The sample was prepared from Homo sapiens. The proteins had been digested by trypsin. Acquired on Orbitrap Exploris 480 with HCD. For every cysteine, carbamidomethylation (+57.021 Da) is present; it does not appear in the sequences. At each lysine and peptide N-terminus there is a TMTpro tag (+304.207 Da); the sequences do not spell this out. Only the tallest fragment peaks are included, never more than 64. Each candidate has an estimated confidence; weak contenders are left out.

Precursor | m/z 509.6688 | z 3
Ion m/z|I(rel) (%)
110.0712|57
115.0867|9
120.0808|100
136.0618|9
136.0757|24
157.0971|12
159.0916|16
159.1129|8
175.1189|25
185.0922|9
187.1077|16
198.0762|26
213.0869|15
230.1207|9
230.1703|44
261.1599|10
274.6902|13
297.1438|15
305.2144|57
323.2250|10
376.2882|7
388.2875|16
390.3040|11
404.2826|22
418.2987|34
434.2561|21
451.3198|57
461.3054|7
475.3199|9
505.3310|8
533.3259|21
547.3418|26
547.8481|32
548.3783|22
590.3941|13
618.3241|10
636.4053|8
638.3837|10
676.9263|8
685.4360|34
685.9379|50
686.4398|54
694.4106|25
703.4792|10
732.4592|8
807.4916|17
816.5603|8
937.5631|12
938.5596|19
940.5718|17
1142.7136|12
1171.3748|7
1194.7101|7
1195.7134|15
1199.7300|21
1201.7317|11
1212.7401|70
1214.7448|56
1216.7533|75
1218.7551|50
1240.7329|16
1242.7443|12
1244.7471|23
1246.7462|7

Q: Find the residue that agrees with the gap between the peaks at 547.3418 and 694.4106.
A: The match is phenylalanine (F): gap 147.0688, residue mass 147.0684.

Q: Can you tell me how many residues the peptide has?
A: Residue count: 7.

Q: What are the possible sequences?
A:
1) ELFLLRK 0.95

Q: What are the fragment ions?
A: [(451.3198, "y1 +K"), (434.2561, "b1 +E"), (547.3418, "b2 +L"), (694.4106, "b3 +F"), (807.4916, "b4 +L"), (590.3941, "y2-NH3"), (703.4792, "y3-NH3"), (816.5603, "y4-NH3"), (120.0808, "immonium F"), (305.2144, "tag ion")]

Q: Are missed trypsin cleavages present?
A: 1, C-terminal to R6.

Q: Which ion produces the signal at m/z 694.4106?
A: That peak, m/z 694.4106, is b3: the first 3 residues (ELF), charge 1+.